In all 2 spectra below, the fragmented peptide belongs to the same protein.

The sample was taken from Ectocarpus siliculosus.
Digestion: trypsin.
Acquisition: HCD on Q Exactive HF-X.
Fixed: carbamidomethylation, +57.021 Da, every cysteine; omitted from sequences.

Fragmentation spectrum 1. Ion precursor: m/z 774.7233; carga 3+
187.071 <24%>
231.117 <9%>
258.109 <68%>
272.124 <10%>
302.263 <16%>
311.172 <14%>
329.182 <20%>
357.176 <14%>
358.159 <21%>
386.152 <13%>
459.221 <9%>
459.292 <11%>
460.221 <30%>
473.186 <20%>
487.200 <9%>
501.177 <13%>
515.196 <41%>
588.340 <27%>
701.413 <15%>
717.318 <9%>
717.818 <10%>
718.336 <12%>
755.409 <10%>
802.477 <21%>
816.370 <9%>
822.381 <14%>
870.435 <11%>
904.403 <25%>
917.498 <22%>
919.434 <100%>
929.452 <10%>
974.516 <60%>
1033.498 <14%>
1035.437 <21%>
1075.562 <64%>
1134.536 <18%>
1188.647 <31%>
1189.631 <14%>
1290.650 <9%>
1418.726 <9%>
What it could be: {"ADAVFEDGVMVLTGDTIEQAIK": 0.99}
Identified fragments:
ion	m/z
b2	187.071
int(VM)	231.117
b3	258.109
int(DGV)	272.124
a4	329.182
b4	357.176
y4	459.292
y5	588.340
y6	701.413
y7	802.477
b9	904.403
y8	917.498
y9	974.516
b10	1035.437
y10	1075.562
y11	1188.647

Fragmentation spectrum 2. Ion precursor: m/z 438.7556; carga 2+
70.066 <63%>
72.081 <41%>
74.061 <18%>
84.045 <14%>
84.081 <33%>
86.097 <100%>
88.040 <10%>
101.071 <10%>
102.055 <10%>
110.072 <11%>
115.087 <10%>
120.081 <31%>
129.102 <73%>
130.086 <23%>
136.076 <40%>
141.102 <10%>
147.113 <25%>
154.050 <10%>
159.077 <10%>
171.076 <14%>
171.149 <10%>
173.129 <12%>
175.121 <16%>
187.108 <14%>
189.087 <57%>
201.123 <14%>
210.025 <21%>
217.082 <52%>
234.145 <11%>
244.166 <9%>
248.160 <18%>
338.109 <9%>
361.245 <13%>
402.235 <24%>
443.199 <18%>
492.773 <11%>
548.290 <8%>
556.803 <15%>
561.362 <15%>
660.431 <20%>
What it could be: {"SEVTVLTK": 0.99}
Identified fragments:
ion	m/z
Imm-V	72.081
Imm-T	74.061
Imm-E-H2O	84.045
Imm-K-NH3	84.081
Imm-L/I	86.097
Imm-E	102.055
y1-H2O	129.102
y1-NH3	130.086
y1	147.113
a2	189.087
b2	217.082
y2	248.160
y3	361.245
y5	561.362
y6	660.431

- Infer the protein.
  protein disulfide-isomerase (Pdi5, D8LG24).

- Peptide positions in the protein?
  ADAVFEDGVMVLTGDTIEQAIK (28-49), SEVTVLTK (170-177).

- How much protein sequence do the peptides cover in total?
  A total of 30 of 294 residues (10%).